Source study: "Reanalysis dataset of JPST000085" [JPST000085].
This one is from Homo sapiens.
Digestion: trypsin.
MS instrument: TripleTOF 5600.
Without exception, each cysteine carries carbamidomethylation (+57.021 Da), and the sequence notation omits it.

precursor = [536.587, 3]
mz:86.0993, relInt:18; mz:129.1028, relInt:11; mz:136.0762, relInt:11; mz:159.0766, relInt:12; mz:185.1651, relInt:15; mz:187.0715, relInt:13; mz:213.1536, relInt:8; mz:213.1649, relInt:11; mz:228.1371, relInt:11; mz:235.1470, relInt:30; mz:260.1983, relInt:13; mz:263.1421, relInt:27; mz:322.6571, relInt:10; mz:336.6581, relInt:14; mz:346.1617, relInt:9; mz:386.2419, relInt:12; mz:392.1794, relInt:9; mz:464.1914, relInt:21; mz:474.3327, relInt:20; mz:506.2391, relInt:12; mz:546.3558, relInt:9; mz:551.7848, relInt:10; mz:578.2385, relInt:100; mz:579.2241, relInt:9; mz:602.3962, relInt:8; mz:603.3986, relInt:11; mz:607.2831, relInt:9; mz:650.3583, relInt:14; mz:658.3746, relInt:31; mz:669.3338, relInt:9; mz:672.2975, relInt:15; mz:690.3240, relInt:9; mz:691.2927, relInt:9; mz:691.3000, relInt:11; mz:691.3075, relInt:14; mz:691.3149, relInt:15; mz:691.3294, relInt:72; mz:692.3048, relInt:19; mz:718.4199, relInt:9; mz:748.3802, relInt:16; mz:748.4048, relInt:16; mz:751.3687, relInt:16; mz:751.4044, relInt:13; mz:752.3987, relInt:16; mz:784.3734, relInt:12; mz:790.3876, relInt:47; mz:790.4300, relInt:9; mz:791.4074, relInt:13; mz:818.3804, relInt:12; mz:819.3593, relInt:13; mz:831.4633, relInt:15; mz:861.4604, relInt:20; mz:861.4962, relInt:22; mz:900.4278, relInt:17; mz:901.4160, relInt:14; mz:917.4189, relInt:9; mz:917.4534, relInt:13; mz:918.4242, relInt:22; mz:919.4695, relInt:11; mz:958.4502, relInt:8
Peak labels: 578.2385 = y4, 790.3876 = y6, 235.1470 = a2, 263.1421 = b2, 464.1914 = y3, 86.0993 = imm(L/I), 900.4278 = y7-H2O, 691.3149 = y5, 672.2975 = b6-H2O, 901.4160 = y7-NH3, 917.4534 = b8, 818.3804 = b7, 136.0762 = imm(Y), 392.1794 = b3, 346.1617 = y5²⁺
Top hit: YVENPSQVLNCER
Confidence in the match: near certain
Runners-up: -
Matched intensity: 36%
From protein: Nuclear pore complex protein Nup155 (NUP155, O75694)
Location: 1334-1346
Taxon: Homo sapiens
Precursor neutral mass: 1606.739 Da